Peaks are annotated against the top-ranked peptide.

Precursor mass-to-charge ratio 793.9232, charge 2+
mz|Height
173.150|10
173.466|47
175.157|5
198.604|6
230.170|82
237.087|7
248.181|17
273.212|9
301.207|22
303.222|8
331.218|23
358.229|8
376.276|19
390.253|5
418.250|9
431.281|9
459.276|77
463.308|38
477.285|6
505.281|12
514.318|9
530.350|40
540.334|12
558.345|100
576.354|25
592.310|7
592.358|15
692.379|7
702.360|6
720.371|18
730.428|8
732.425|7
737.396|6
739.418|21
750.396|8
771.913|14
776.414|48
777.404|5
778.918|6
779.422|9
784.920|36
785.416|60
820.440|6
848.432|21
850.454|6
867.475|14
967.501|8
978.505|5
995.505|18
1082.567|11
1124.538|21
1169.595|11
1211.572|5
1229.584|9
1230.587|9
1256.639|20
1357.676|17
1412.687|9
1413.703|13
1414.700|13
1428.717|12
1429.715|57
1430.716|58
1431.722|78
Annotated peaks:
mz,ion
230.170,whole tag
303.222,a1
331.218,b1
376.276,y1
390.253,a2
418.250,b2
463.308,y2
477.285,a3
505.281,b3
592.310,b4
692.379,a5
702.360,b5-H2O
720.371,b5
739.418,y4
784.920,precursor-H2O^2
785.416,precursor-NH3^2
820.440,a6
848.432,b6
850.454,y5-NH3
867.475,y5
967.501,a7
978.505,y6-NH3
995.505,b7
1082.567,y7
1124.538,b8
1169.595,y8
1211.572,b9
1256.639,y9
Best match: (tmt)-TSSSQQFESK(tmt) (0.99)
PTMs: a TMT 6/10/11-plex tag on the N-terminus and a TMT 6/10/11-plex tag on K10 | Molecular formula: C62[13C]8H113N15[15N]2O24 | Theoretical neutral mass: 1585.8353 Da | Matched intensity: 38% | Protein match: Protein EFR3 (CTHT_0008180, G0RZZ6) | Protein positions: 428-437 | Organism: Chaetomium thermophilum | Residues whose order the peaks leave open: none

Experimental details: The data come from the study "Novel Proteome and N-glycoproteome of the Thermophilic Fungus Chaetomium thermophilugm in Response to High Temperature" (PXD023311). The material is from Thermochaetoides thermophila. Proteins were subjected to digestion with trypsin. Spectra were acquired by HCD fragmentation; the instrument was Q Exactive Plus.